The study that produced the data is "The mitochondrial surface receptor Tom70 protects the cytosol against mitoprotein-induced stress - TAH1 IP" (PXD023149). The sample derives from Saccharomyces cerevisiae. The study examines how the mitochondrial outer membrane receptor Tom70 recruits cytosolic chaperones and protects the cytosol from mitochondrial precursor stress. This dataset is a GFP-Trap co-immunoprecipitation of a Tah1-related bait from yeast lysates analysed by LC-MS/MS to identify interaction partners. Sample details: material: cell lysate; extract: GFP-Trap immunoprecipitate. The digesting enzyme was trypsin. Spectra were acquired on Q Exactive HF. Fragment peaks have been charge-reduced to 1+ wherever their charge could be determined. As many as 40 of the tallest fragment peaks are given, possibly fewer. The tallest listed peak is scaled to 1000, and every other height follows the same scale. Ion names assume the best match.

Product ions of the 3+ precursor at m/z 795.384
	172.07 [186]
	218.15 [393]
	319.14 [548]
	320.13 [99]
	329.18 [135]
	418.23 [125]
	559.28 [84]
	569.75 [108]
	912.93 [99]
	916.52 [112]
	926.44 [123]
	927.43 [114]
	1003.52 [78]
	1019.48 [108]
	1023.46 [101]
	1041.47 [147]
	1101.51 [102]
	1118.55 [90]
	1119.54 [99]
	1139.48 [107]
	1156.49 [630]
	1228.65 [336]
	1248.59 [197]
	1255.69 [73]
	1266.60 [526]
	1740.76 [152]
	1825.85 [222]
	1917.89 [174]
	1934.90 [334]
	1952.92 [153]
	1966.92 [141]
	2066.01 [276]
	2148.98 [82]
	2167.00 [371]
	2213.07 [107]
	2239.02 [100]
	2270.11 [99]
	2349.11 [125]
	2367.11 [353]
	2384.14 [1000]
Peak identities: y2 +AK at 218.15, y4 +AE at 418.23, y12 at 1228.65, y17^2+ at 912.93, y18 +Q at 1952.92, y19 +I at 2066.01, y20 +F at 2213.07, y21 +G at 2270.11, b2 +NG at 172.07, b3 +F at 319.14, b9 at 1041.47, b10 +D at 1156.49, b16 at 1740.76, b18 +LL at 1966.92, b19^2+ +A at 1019.48, b20 +E at 2167.00, y3-18 at 329.18, y18-18 at 1934.90, b9-18 at 1023.46, b10-18^2+ at 569.75, b20-18 at 2148.98, precursor at 2384.14
Interpretation: NGFIQSLKDDPSQSANLLAEAK and a calcium ion in place of two protons (+37.947 Da), position not fixed by the fragments
ID confidence: 90%
Lower-ranked matches: nothing close
From protein: Immunoglobulin G-binding protein A (spa, P38507) | Organism: Staphylococcus aureus